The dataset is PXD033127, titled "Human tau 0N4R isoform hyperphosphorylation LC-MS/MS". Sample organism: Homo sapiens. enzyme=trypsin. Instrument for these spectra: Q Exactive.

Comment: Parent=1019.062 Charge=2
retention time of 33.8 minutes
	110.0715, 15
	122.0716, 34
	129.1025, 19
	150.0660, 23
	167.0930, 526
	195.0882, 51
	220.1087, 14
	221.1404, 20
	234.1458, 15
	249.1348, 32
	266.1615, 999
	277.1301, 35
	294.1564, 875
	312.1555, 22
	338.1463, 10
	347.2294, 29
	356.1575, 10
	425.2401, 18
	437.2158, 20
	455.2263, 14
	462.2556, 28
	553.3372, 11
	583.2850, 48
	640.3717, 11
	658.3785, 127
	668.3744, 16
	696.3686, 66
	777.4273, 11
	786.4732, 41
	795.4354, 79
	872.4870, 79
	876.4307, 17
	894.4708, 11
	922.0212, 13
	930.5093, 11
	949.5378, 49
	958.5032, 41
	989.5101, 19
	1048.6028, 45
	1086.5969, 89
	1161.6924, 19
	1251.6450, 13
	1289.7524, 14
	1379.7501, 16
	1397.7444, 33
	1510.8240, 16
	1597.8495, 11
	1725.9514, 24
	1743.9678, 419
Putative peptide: (cam)-HVPGGGSVQIVYKPVDLSK
Assignment confidence: weak
Close rivals: H(cam)VPGGGSVQIVYKPVDLSK (weak)
The fragments leave the site open.
Protein: Microtubule-associated protein tau (MAPT, P10636); Position in protein: 616-634
Matched peaks for the first candidate: 234.1458 is y2, 347.2294 is y3, 462.2556 is y4, 658.3785 is y6, 786.4732 is y7, 949.5378 is y8, 1048.6028 is y9, 1161.6924 is y10, 1289.7524 is y11, 1743.9678 is y17, 872.4870 is y17^2, 922.0212 is y18^2, 195.0882 is b1, 294.1564 is b2, 876.4307 is b9, 989.5101 is b10, 1251.6450 is b12, 1379.7501 is b13, 129.1025 is y1-18, 640.3717 is y6-18, 1725.9514 is y17-18, 167.0930 is a1, 266.1615 is a2, 312.1555 is PVD internal, 356.1575 is PGGGS internal, 425.2401 is PVDL internal, 455.2263 is PGGGSV internal, 110.0715 is immonium H